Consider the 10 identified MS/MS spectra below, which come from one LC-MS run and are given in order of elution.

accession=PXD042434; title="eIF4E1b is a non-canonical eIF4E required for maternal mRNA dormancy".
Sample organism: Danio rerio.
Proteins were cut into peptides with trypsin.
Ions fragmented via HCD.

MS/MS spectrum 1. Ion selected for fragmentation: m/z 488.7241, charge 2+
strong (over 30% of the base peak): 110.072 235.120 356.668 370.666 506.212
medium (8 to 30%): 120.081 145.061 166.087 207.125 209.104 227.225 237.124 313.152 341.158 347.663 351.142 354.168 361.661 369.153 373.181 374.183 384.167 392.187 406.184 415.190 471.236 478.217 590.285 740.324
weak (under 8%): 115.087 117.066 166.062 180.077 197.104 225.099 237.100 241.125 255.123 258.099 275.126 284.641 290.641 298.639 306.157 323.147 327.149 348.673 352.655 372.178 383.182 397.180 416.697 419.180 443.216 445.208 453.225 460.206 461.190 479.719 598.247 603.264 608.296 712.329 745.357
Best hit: SGSHHPHAF (0.99)
Modifications: none
Chemical formula: C43H57N15O12
Mass error: +2.6 ppm
Assignments:
  110.07 H immonium
  117.07 a2
  120.08 F immonium
  145.06 b2
  166.09 y1
  197.10 SH-CO internal
  207.13 HP-CO internal
  209.10 HA internal
  225.10 SH internal
  235.12 HP internal
  237.12 y2
  275.13 HH internal
  306.16 PHA internal
  341.16 a4
  351.14 b4-H2O
  361.66 b7-H2O++
  369.15 b4
  370.67 b7++
  372.18 HHP internal
  373.18 y6++
  374.18 y3
  397.18 b8-H2O++
  406.18 b8++
  416.70 y7++
  419.18 GSHH internal
  443.22 HPHA internal
  445.21 y8++
  453.23 y4-H2O
  471.24 y4
  478.22 a5
  479.72 prec-H2O++
  506.21 b5
  603.26 b6
  608.30 y5
  712.33 a7
  740.32 b7
  745.36 y6

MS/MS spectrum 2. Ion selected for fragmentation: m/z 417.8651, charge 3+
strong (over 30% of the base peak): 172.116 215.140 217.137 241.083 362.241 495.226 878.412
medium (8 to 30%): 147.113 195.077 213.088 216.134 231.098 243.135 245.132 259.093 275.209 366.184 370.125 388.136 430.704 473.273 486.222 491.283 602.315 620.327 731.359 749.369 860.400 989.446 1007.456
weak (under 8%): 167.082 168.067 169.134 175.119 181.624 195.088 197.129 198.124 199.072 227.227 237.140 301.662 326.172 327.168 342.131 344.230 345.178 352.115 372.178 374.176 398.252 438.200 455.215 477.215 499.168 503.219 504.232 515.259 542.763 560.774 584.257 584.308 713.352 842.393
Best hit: MLEEEEESKK (0.99)
Modifications: none
Chemical formula: C51H86N12O22S
Mass error: +2.7 ppm
Assignments:
  147.11 y1
  181.62 y3++
  198.12 SK-H2O internal
  215.14 LE-CO internal
  216.13 SK internal
  217.14 a2
  231.10 EE-CO internal
  237.14 y4-H2O++
  241.08 EE-H2O internal
  243.14 LE internal
  245.13 b2
  259.09 EE internal
  275.21 y2
  301.66 y5-H2O++
  327.17 ESK-H2O internal
  344.23 y3-H2O
  345.18 ESK internal
  362.24 y3
  366.18 y6-H2O++
  370.13 EEE-H2O internal
  372.18 LEE internal
  374.18 b3
  388.14 EEE internal
  430.70 y7-H2O++
  473.27 y4-H2O
  491.28 y4
  495.23 y8-H2O++
  503.22 b4
  504.23 y8++
  560.77 y9++
  602.32 y5-H2O
  620.33 y5
  731.36 y6-H2O
  749.37 y6
  860.40 y7-H2O
  878.41 y7
  989.45 y8-H2O
  1007.46 y8

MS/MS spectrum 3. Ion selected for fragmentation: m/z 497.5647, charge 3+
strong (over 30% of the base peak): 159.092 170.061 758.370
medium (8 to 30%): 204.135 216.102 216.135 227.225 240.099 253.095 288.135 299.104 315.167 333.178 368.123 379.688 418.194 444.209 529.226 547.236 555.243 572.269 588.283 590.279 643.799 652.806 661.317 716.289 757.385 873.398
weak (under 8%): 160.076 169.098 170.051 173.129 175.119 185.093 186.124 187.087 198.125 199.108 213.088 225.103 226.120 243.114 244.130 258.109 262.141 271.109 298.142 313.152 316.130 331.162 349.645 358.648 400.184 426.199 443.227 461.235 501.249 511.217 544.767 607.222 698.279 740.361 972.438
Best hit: WESSKDPAEQQ[+0.9840]GK (0.95)
Modifications: deamidation on Q11
Chemical formula: C63H95N17O25
Mass error: +2.5 ppm
Assignments:
  159.09 W immonium
  169.10 PA internal
  185.09 DP-CO internal
  186.12 y2-H2O
  198.13 SK-H2O internal
  204.14 y2
  213.09 DP internal
  216.14 SK internal
  240.10 EQ-H2O internal
  244.13 KD internal
  258.11 EQ internal
  288.14 a2
  298.14 PAE internal
  315.17 y3-H2O
  316.13 b2
  331.16 y6++
  333.18 y3
  358.65 b6-NH3++
  379.69 y7++
  418.19 SSKD internal
  426.20 PAEQ internal
  443.23 y4-H2O
  444.21 y4-NH3
  461.24 y4
  501.25 y9++
  544.77 y10++
  555.24 PAEQQ[+0.9840] internal
  572.27 y5-H2O
  588.28 y11++
  590.28 y5
  643.80 y12-H2O++
  652.81 y12++
  661.32 y6
  716.29 b6-NH3
  740.36 y7-H2O
  758.37 y7
  873.40 y8

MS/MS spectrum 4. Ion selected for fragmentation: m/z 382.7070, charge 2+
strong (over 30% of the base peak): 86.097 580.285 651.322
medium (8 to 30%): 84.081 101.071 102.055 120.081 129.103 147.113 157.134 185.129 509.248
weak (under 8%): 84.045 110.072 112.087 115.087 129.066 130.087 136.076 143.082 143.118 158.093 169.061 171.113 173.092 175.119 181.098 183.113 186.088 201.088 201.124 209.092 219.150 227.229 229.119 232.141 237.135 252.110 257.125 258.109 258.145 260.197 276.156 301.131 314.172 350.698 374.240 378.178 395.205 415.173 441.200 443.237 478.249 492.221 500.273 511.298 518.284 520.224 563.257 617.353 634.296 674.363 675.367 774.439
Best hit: LAANYGR (0.95); IAANYGR (0.05)
Leucine and isoleucine cannot be told apart here.
Modifications: none
Chemical formula: C33H53N11O10
Mass error: +2.3 ppm
Assignments, taking the likeliest candidate:
  86.10 L/I immonium
  112.09 R-NH3 immonium
  115.09 AA-CO internal
  136.08 Y immonium
  143.08 AA internal
  157.13 a2
  158.09 y1-NH3
  175.12 y1
  185.13 b2
  186.09 AN internal
  232.14 y2
  257.13 AAN internal
  378.18 y3-NH3
  395.21 y3
  492.22 y4-NH3
  509.25 y4
  563.26 y5-NH3
  580.29 y5
  634.30 y6-NH3
  651.32 y6

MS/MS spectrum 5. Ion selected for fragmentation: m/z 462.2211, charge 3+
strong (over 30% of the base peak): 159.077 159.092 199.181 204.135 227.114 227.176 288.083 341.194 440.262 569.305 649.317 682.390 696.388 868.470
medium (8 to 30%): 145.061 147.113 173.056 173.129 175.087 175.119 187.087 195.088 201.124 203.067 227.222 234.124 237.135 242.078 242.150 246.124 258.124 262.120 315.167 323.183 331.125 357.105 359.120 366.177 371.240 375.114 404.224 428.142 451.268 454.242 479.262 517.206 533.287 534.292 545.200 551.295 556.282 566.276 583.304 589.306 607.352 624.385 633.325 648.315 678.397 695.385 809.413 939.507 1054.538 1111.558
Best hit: ASN[+0.9840]GDAWLEVHGK (0.98)
Modifications: deamidation on N3
Chemical formula: C60H89N17O21
Mass error: -0.3 ppm
Assignments:
  145.06 N[+0.9840]G-CO internal
  147.11 y1
  159.08 b2
  159.09 W immonium
  173.06 N[+0.9840]G internal
  195.09 HG internal
  203.07 SN[+0.9840] internal
  204.14 y2
  237.14 VH internal
  258.12 AW internal
  288.08 N[+0.9840]GD internal
  323.18 y3-H2O
  331.13 b4
  341.19 y3
  359.12 N[+0.9840]GDA internal
  366.18 EVH internal
  375.11 SN[+0.9840]GD internal
  428.14 b5-H2O
  440.26 y4
  479.26 LEVH internal
  551.30 y5-H2O
  556.28 y10++
  569.31 y5
  682.39 y6
  868.47 y7
  939.51 y8
  1054.54 y9
  1111.56 y10

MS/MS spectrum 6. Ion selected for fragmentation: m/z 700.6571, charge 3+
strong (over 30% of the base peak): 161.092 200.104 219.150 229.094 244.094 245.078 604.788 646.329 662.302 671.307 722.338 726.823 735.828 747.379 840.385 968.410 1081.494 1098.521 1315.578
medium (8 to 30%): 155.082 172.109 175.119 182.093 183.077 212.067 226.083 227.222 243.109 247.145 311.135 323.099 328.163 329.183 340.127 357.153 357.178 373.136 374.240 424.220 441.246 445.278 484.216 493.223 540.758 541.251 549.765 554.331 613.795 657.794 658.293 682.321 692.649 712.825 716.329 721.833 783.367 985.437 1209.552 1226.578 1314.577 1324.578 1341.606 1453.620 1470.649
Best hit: QAQQERDELQDEINNQAA (0.90)
Modifications: none
Chemical formula: C83H134N28O36
Mass error: -1.0 ppm
Assignments:
  161.09 y2
  172.11 a2
  182.09 b2-H2O
  183.08 b2-NH3
  200.10 b2
  229.09 NN internal
  243.11 NQ internal
  244.09 QD internal
  245.08 DE internal
  311.14 b3-NH3
  328.16 b3
  357.15 NNQ internal
  357.18 LQD internal
  373.14 QDE internal
  484.22 b8-H2O++
  493.22 b8++
  540.76 b9-H2O++
  541.25 b9-NH3++
  549.77 b9++
  604.79 b10-H2O++
  613.80 b10++
  662.30 b11-H2O++
  671.31 b11++
  726.82 b12-H2O++
  735.83 b12++
  783.37 b13-H2O++
  840.39 b14-H2O++
  968.41 b8-NH3
  985.44 b8
  1081.49 b9-NH3
  1098.52 b9
  1209.55 b10-NH3
  1226.58 b10
  1324.58 b11-NH3
  1341.61 b11
  1453.62 b12-NH3
  1470.65 b12

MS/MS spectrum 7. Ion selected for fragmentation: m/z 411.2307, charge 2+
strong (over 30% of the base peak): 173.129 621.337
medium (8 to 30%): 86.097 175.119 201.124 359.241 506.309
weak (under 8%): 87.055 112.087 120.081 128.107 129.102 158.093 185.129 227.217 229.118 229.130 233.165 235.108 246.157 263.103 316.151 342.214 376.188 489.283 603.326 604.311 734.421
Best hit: SLN[+0.9840]FIAR (0.99)
Modifications: deamidation on N3
Chemical formula: C37H60N10O11
Mass error: +3.1 ppm
Assignments:
  86.10 L/I immonium
  112.09 R-NH3 immonium
  120.08 F immonium
  158.09 y1-NH3
  173.13 a2
  175.12 y1
  185.13 IA internal
  201.12 b2
  229.12 LN[+0.9840] internal
  229.13 y2-NH3
  235.11 N[+0.9840]F-CO internal
  246.16 y2
  263.10 N[+0.9840]F internal
  316.15 b3
  342.21 y3-NH3
  359.24 y3
  376.19 LN[+0.9840]F internal
  489.28 y4-NH3
  506.31 y4
  604.31 y5-NH3
  621.34 y5
  734.42 y6

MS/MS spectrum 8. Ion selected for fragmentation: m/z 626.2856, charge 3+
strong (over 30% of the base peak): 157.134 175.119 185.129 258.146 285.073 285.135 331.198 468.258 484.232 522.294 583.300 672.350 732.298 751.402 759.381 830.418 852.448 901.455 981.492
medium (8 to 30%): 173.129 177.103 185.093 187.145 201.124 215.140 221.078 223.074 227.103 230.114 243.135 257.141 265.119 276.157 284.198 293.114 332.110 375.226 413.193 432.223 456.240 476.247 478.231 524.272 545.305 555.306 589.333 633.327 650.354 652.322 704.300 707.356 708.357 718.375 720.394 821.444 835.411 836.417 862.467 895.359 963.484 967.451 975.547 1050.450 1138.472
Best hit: HFAGAVC[+45.9877]YETTQFVEK as its M+1 isotope (0.90)
Assignments:
  257.14 a2
  258.15 y2-H2O
  276.16 y2
  285.14 b2
  375.23 y3
  413.19 b4
  456.24 a5
  478.23 TTQF internal
  484.23 b5
  522.29 y4
  555.31 a6
  583.30 b6
  633.33 y5-NH3
  650.35 y5
  704.30 a7
  732.30 b7
  751.40 y6
  852.45 y7
  895.36 b8
  963.48 y8-H2O
  981.49 y8

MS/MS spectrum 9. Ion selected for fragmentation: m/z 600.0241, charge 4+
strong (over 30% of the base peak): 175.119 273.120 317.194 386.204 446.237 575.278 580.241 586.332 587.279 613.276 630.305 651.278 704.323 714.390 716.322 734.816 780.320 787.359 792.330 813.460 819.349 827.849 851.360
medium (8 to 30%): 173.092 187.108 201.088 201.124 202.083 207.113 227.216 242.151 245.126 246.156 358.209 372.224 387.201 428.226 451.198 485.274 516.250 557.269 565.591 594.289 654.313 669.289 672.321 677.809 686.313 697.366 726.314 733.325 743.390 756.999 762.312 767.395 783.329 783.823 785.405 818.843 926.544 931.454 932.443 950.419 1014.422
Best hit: KMQQNIADLEQQLDEEEAAR and a calcium ion in place of two protons (+37.947 Da), position not fixed by the fragments (0.90)
Assignments:
  175.12 y1
  246.16 y2
  317.19 y3
  428.23 y4-H2O
  446.24 y4
  557.27 y5-H2O
  575.28 y5
  613.28 b5-NH3
  630.31 b5
  686.31 y6-H2O
  704.32 y6
  733.33 b12++
  734.82 y12++
  743.39 b6
  783.33 y13-H2O++
  783.82 y13-NH3++
  792.33 y13++
  818.84 y14-H2O++
  819.35 y7
  827.85 y14++

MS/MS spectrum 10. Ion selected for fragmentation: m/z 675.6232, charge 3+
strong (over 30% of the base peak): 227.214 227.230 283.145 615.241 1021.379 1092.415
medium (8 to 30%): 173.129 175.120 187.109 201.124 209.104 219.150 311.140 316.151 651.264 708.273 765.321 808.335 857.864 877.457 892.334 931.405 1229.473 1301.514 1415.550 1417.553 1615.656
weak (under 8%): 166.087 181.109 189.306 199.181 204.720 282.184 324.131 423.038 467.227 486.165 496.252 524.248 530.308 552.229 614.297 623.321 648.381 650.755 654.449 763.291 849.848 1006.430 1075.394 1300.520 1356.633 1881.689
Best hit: YFVSIDAHAEEC[+45.9877]FYER (0.90)
Assignments:
  173.13 SI-CO internal
  175.12 y1
  181.11 AH-CO internal
  187.11 VS internal
  201.12 SI internal
  209.10 AH internal
  283.15 a2
  311.14 b2
  316.15 SID internal
  324.13 DAH internal
  467.23 y3
  614.30 y4
  615.24 y9++
  650.76 y10++
  708.27 y11++
  763.29 y5
  808.34 y13++
  857.86 y14++
  892.33 y6
  931.41 y15++
  1021.38 y7
  1075.39 y8-NH3
  1092.42 y8
  1229.47 y9
  1300.52 y10
  1301.51 y10 isotope
  1415.55 y11
  1615.66 y13